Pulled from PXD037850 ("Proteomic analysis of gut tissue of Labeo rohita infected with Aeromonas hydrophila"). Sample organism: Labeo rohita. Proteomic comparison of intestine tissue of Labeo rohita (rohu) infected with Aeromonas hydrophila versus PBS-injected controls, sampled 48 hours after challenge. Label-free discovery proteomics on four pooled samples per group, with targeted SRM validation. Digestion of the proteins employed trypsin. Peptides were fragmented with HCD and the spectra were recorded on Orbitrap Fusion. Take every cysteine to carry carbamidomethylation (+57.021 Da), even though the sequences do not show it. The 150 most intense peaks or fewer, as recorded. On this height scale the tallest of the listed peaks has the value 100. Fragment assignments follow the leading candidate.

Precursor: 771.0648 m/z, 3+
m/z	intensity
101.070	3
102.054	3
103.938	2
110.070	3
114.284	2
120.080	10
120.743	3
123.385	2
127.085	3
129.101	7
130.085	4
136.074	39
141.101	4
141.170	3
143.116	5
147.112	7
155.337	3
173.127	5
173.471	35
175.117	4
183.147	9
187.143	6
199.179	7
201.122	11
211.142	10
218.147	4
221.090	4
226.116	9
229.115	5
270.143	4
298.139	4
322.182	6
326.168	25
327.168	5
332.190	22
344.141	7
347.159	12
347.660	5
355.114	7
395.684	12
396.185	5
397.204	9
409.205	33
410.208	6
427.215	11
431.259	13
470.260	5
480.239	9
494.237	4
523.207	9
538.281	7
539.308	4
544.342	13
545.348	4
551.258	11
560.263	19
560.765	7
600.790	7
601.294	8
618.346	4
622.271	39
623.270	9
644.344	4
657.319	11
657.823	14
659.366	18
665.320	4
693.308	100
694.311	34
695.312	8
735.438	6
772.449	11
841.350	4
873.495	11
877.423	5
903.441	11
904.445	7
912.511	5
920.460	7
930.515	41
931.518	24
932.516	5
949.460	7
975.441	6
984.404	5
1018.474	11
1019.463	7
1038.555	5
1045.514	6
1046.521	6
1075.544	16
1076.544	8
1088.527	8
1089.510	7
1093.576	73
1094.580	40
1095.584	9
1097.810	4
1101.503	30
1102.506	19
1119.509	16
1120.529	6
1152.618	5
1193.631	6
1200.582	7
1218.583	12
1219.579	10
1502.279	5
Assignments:
- y1, 147.112
- y2, 218.147
- y3, 332.190
- y4, 431.259
- y5, 544.342
- y6, 659.366
- y8, 873.495
- y9, 930.515
- y10, 1093.576
- b3, 355.114
- b5, 523.207
- b6, 622.271
- b7, 693.308
- b7(2+), 347.159
- b8(2+), 395.684
- b9, 903.441
- b10, 1018.474
- b11, 1119.509
- b11(2+), 560.263
- b12, 1218.583
- y1-H2O, 129.101
- y1-NH3, 130.085
- y2-NH3, 201.122
- y9-H2O, 912.511
- y10-H2O(2+), 538.281
- b11-H2O, 1101.503
- b11-H2O(2+), 551.258
- b12-H2O, 1200.582
- b12-H2O(2+), 600.790
- int. PI-CO, 183.147
- int. PI, 211.142
- int. YG, 221.090
- int. ID, 229.115
- int. PID, 326.168
- int. APID, 397.204
- int. PIDT, 427.215
- imm. H, 110.070
- imm. Y, 136.074
- b7(2+) iso1, 347.660
- b8(2+) iso1, 396.185
- y5 iso1, 545.348
- b11(2+) iso1, 560.765
- b12-H2O(2+) iso1, 601.294
- b6 iso1, 623.270
- b7 iso1, 694.311
- b7 iso2, 695.312
- b9 iso1, 904.445
- y9 iso1, 931.518
- y9 iso2, 932.516
- y10 iso1, 1094.580
- y10 iso2, 1095.584
- b11-H2O iso1, 1102.506
- b12 iso1, 1219.579
Leading candidate: HGCPAVAPIDTVYGTLDLVNAK
Match confidence: 99%
Backbone bonds with an ion: 17 of 21; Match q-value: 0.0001; Source protein: Periostin isoform X1 (ROHU_012140, A0A498LEZ7); Protein positions: 85-106; Species: Labeo rohita; Measured neutral mass: 2310.173 Da; Residues the ladder does not order: H1-C3, P4-A5, T15-L16